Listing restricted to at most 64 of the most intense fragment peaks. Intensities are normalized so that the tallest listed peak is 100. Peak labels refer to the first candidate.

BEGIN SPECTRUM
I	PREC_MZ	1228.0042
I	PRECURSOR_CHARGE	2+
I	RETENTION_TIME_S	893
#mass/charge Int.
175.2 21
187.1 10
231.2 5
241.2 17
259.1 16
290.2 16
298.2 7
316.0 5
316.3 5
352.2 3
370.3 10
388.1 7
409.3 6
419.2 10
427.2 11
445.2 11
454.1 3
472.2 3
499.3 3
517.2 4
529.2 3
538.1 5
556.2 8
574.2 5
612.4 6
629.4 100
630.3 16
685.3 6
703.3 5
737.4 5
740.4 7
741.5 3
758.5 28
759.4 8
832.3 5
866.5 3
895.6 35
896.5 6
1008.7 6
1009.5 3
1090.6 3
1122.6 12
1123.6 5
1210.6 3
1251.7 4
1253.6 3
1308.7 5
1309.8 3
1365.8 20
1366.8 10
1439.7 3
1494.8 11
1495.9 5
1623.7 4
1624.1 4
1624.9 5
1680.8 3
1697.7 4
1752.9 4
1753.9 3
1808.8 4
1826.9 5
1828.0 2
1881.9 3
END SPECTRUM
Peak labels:
mz,ion
175.2,y1
231.2,a2
241.2,b2-H2O
259.1,b2
290.2,y2
370.3,b3-H2O
388.1,b3
419.2,y3
427.2,b4-H2O
445.2,b4
556.2,b5-H2O
574.2,b5
612.4,y5-NH3
629.4,y5
630.3,y5 isotope
685.3,b6-H2O
703.3,b6
740.4,y6-H2O
758.5,y6
759.4,y6 isotope
832.3,b7
895.6,y7
896.5,y7 isotope
1008.7,y8
1009.5,y8 isotope
1122.6,y9
1123.6,y9 isotope
1251.7,y10
1308.7,y11
1309.8,y11 isotope
1365.8,y12
1366.8,y12 isotope
1494.8,y13
1495.9,y13 isotope
1623.7,y14
1697.7,b15
1752.9,y15
1753.9,y15 isotope
1808.8,b16-H2O
1826.9,b16
1828.0,b16 isotope
1881.9,y16
Call: EEEGEEEEEGGENIHEPIEDR
Confidence: almost certain, 99%
PTMs: none
Theoretical neutral mass: 2453.9943 Da
Matched intensity: 84%
Bond coverage: 18 of 20
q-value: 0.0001
Protein: Glucosidase 2 subunit beta (552747, A0A7M7TFY7)
Residues whose order the peaks leave open: P17-I18

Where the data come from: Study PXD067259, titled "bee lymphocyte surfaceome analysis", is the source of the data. The specimen is from Apis mellifera. Sample details: material: hemocytes; extract: cell-surface tryptic shaving peptides. The peptides come from proteins digested with trypsin. Acquisition details: instrument Orbitrap Exploris 240, fragmentation HCD. Low-resolution MS/MS; allow 0.5 m/z on fragment masses.